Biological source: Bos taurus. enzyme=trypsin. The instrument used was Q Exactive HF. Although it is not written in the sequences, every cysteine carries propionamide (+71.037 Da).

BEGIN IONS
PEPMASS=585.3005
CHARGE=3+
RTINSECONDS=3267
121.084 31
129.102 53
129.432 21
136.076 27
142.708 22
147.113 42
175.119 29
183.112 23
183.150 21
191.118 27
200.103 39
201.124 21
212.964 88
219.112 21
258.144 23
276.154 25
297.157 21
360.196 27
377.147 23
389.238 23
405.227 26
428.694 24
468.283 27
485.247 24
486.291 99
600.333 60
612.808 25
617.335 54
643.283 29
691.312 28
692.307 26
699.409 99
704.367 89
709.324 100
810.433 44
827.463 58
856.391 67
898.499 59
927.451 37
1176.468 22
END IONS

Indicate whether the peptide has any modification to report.
Yes, specifically deamidation on Q15.

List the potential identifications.
#1 GQHLSDAFAQVNPLQ[Deamidated]K - 99%

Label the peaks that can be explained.
147.113 y1 +K, 276.154 y2 +Q[Deamidated], 389.238 y3 +L, 486.291 y4 +P, 600.333 y5 +N, 699.409 y6 +V, 827.463 y7 +Q, 898.499 y8 +A, 709.324 b7, 856.391 b8 +F, 129.102 y1-H2O, 258.144 y2-H2O, 468.283 y4-H2O, 810.433 y7-NH3, 691.312 b7-H2O, 183.112 internal LS-H2O, 191.118 internal AF-CO, 200.103 internal AQ, 201.124 internal LS, 219.112 internal AF

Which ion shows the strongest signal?
That's b7 at m/z 709.324, in other words the first 7 residues (GQHLSDA), charge 1+.

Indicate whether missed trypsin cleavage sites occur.
The peptide contains none.

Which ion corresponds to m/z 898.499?
The ion y8 gives the peak at m/z 898.499; it corresponds to the last 8 residues (AQVNPLQK), charge 1+.

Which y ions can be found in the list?
y1, y2, y3, y4, y5, y6, y7 and y8.